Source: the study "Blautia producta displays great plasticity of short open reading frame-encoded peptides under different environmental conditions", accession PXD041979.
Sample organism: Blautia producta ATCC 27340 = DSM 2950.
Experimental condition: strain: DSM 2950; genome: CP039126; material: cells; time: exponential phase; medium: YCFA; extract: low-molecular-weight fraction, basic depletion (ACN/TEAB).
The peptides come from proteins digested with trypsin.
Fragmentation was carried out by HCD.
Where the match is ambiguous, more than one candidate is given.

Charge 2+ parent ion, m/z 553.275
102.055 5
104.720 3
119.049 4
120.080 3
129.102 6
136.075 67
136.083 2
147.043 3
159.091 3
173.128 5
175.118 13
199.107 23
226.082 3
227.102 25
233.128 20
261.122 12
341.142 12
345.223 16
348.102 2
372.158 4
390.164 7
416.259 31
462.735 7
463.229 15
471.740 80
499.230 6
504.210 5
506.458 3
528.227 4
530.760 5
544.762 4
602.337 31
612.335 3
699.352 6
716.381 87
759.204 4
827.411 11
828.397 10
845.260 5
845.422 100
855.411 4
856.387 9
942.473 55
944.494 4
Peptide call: YPENWAGLR
Estimated confidence: secure
Mods: none; Calculated mass: 1104.5352 Da; Explained intensity: 89%; Cleavages seen: 7 of 8; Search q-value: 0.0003; Source protein: Fructose-bisphosphate aldolase (fba_4, A0ABZ0U9V9); Location: 214-222; Measured neutral mass: 1104.535 Da
Fragment ions: y1 at 175.118 | y3 at 345.223 | y4 at 416.259 | y5 at 602.337 | y6 at 716.381 | y7 at 845.422 | y8 at 942.473 | y8++ at 471.740 | b2 at 261.122 | b3 at 390.164 | b4 at 504.210 | y6-NH3 at 699.352 | y7-H2O at 827.411 | y7-NH3 at 828.397 | y8-H2O++ at 462.735 | y8-NH3++ at 463.229 | a2 at 233.128 | precursor-NH3++ at 544.762 | int. PE-CO at 199.107 | int. PE at 227.102 | int. PEN at 341.142 | imm E at 102.055 | imm Y at 136.075 | imm W at 159.091